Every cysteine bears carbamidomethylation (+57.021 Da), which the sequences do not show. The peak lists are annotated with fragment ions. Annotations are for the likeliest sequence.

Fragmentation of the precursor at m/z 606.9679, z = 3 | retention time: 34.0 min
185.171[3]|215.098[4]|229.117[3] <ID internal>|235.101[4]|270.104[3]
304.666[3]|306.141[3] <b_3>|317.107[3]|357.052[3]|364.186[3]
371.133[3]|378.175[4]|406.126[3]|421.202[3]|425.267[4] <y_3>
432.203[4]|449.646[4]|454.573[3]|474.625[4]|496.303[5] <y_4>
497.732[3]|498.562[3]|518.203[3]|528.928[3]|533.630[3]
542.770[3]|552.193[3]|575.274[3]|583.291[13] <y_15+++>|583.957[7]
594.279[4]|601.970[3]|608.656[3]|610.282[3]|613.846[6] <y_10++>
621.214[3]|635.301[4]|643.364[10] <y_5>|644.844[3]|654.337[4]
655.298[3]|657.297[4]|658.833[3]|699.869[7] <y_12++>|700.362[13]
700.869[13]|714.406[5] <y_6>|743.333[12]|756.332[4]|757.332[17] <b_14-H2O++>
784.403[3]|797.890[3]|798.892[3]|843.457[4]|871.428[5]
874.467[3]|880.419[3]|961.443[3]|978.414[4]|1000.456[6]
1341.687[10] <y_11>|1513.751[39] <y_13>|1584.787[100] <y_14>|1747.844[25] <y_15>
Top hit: AYADGDRIDQAFAHLR
Estimated confidence: almost certain
Molecular formula: C79H119N25O25 | Theoretical neutral mass: 1817.8809 Da | Mass error: +0.5 ppm | Bonds covered: 10 of 15 | Protein match: Cytochrome P450 (CCNA_02579, A0A0H3CA52) | Position in protein: 16-31 | Taxon: Caulobacter vibrioides | Neutral mass: 1817.882 Da | Order taken from the database: R7-Q10, H14-R16

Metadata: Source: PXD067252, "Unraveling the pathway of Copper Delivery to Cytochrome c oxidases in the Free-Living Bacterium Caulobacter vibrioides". The sample analysed here came from Caulobacter vibrioides NA1000. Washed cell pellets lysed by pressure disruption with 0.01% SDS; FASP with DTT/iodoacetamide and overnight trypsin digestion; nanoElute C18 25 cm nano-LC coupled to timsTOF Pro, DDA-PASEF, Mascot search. Conditions of this sample: strain: NA1000; material: whole cells. Proteins were proteolysed with trypsin. Instrument of acquisition: timsTOF Pro.